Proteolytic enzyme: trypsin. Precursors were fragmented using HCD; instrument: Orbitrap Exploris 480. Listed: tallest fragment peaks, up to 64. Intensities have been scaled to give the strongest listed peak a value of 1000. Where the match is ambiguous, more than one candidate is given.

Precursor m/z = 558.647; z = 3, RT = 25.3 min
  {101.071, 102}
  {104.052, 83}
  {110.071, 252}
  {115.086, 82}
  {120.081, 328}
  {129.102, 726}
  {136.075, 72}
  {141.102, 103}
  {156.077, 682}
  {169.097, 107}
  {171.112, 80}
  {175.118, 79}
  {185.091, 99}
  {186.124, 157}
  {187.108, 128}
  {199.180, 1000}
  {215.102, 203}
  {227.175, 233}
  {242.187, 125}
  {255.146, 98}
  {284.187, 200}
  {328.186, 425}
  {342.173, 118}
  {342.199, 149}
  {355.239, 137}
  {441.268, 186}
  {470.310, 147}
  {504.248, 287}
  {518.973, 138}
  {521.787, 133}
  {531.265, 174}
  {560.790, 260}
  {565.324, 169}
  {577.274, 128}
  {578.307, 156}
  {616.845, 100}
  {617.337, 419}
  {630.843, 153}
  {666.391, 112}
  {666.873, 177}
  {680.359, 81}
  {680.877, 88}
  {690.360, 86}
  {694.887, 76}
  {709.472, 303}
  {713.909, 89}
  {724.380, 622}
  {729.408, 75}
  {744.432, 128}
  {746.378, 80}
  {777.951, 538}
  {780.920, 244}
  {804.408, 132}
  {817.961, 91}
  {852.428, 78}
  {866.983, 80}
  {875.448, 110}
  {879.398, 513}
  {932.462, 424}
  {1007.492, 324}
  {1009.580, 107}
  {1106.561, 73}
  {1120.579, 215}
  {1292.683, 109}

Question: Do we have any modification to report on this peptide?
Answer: No, none to report.

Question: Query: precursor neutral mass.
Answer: 1672.919 Da [(m/z − 1.00728) × 3].

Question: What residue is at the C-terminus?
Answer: Histidine, H.

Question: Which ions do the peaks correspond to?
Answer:
199.18	a2+
156.08	y1+
724.38	y13++
879.40	y8+
328.19	IDV internal
617.34	b11++
1007.49	y9+
504.25	y9++
560.79	y10++
110.07	imm. H
780.92	y14++
227.18	b2+
1120.58	y10+
215.10	DV internal
441.27	b4+
666.87	b12++
186.12	KG internal
578.31	y5+
342.20	b3+
187.11	VS internal
242.19	LK internal
342.17	y3+
169.10	VS-H2O internal
255.15	y2+

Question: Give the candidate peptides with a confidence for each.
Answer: {"IIDVILKGEDHVSVH": 0.99}